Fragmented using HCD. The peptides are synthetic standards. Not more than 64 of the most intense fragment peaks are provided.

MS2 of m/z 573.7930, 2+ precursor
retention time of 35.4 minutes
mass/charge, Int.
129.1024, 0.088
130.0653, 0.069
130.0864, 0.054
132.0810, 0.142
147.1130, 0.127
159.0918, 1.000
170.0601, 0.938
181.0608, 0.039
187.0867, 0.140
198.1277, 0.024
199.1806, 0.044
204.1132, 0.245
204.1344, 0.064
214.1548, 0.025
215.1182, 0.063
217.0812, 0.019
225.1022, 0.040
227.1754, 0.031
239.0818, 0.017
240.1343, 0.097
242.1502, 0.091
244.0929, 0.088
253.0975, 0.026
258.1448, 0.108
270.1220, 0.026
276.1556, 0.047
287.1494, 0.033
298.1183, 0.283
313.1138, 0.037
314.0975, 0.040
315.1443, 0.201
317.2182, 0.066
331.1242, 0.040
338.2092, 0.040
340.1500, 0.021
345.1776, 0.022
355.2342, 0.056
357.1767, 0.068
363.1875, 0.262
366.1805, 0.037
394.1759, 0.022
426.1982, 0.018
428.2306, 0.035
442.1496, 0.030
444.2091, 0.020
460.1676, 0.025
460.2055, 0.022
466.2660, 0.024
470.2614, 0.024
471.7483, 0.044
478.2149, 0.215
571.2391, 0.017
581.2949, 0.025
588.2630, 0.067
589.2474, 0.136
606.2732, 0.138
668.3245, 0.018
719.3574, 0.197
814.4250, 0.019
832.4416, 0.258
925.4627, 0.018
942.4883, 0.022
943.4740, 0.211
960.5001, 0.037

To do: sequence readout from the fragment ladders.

Precursor record: m/z 573.7930 | charge 2+ | neutral mass 1145.571 Da.

The y ions, taken from the C-terminus, build up from water plus a proton (19.018):
y1 147.1130: +128.0952 = K
y2 276.1556: +129.0426 = E
y3 363.1875: +87.0319 = S
y4 478.2149: +115.0274 = D
y5 606.2732: +128.0583 = Q
y6 719.3574: +113.0842 = L/I
y7 832.4416: +113.0842 = L/I
y8 960.5001: +128.0585 = Q
From the last y ion to the whole peptide (MH+): 186.08 = W

Stepping through the b ions from the N-terminus, beginning from a proton (1.007):
b2 315.1443: +314.1370 = possibly Q + W
b3 428.2306: +113.0863 = L/I

This spectrum was matched to WQLLQDSEK, which has a computed mass of 1145.572 Da. The steps do not tell L from I, so the letters chosen there are not shown by the ladders.

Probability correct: 99%
Peak identities:
129.1024  y1-H2O
130.0864  y1-NH3
147.1130  y1
159.0918  immonium W
199.1806  int LL-CO
214.1548  int QL-CO
217.0812  int SE
227.1754  int LL
242.1502  int QL
244.0929  int QD
258.1448  y2-H2O
276.1556  y2
287.1494  a2
298.1183  b2-NH3
313.1138  int QDS-H2O
315.1443  b2
331.1242  int QDS
345.1776  y3-H2O
355.2342  int QLL
357.1767  int LQD
363.1875  y3
428.2306  b3
444.2091  int LQDS
460.1676  int QDSE
460.2055  y4-H2O
470.2614  int LLQD
471.7483  y8-H2O 2+
478.2149  y4
588.2630  y5-H2O
589.2474  y5-NH3
606.2732  y5
719.3574  y6
814.4250  y7-H2O
832.4416  y7
942.4883  y8-H2O
943.4740  y8-NH3
960.5001  y8